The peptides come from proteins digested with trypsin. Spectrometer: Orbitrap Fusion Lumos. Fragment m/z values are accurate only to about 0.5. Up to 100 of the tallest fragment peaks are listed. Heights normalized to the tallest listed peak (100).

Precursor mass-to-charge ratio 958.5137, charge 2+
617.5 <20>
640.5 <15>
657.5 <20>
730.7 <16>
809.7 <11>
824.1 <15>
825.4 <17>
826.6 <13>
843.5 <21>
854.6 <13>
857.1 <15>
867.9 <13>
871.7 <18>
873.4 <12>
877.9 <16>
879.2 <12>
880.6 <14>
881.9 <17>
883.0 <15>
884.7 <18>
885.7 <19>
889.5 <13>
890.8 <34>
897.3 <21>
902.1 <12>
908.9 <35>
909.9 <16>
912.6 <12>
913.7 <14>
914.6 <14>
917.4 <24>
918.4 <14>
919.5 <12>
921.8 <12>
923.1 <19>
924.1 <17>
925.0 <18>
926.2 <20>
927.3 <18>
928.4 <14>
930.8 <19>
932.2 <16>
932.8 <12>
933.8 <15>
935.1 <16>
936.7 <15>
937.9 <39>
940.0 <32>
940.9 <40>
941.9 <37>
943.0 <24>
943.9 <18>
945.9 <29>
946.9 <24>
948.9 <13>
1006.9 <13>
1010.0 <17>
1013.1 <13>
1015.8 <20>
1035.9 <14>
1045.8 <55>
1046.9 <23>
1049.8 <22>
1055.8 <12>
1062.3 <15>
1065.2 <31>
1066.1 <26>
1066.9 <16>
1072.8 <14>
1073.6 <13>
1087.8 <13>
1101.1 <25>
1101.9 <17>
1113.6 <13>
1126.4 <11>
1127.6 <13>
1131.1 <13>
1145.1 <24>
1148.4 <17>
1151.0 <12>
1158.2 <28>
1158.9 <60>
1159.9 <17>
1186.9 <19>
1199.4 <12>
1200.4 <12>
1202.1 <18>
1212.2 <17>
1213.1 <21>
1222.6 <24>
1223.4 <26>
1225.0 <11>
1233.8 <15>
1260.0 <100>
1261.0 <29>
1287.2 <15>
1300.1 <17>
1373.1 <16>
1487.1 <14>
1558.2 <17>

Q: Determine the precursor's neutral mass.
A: It comes to 1915.013 Da, via (m/z − 1.00728) × 2.

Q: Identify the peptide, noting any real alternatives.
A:
1. MNIANITLSDILNLQDK [firm]

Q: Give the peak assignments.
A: 617.5 [y5+], 843.5 [y7+ +IL], 1045.8 [y9+ +SD], 1158.9 [y10+ +L], 1260.0 [y11+ +T], 1373.1 [y12+ +I], 1487.1 [y13+ +N], 1558.2 [y14+ +A], 657.5 [b6+], 871.7 [b8+ +TL], 1186.9 [b11+ +SDI], 640.5 [b6-NH3+], 854.6 [b8-NH3+], 730.7 [y6+ or a7+], 1046.9 [y9+ isotope], 1159.9 [y10+ isotope], 1261.0 [y11+ isotope]

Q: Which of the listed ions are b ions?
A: b6, b8 and b11.